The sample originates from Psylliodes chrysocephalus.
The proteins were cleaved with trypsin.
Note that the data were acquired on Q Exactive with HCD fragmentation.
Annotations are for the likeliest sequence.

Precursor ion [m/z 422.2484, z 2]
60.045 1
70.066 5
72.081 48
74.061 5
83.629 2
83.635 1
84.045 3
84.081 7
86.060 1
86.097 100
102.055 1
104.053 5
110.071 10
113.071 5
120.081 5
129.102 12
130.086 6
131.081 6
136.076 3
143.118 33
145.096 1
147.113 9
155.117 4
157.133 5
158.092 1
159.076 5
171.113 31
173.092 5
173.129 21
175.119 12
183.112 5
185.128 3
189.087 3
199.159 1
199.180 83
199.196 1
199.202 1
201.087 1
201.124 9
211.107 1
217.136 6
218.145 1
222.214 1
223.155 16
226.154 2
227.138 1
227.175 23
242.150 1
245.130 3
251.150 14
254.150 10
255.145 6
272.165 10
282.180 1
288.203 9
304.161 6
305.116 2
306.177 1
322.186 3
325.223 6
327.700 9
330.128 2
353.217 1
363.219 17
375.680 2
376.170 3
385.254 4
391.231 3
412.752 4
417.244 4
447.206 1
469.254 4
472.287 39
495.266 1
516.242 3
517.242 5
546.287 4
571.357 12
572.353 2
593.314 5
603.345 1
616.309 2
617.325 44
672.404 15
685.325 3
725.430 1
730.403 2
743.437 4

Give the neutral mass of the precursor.
842.482 Da, found by subtracting 1.00728 from the m/z and multiplying the difference by 2.

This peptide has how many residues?
The peptide has 7 residues.

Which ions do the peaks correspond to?
| m/z | ion |
|---|---|
| 84.045 | immonium E-H2O |
| 86.097 | immonium L/I |
| 102.055 | immonium E |
| 158.092 | y_1-NH3 |
| 175.119 | y_1 |
| 199.180 | a_2 |
| 227.175 | b_2 |
| 288.203 | y_2 |
| 330.128 | internal AEE |
| 417.244 | y_3 |
| 546.287 | y_4 |
| 617.325 | y_5 |
| 730.403 | y_6 |

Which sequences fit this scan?
1. LIAEEIR - good

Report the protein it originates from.
Ubiquitin-like domain-containing protein (PSYICH_LOCUS13698, A0A9P0GJY9), residues 178 to 184.

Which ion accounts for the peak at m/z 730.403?
The peak at m/z 730.403 belongs to y_6, i.e. the last 6 residues (IAEEIR), charge 1+.

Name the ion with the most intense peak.
The ion at m/z 86.097 is immonium L/I, corresponding to the immonium ion of leucine or isoleucine.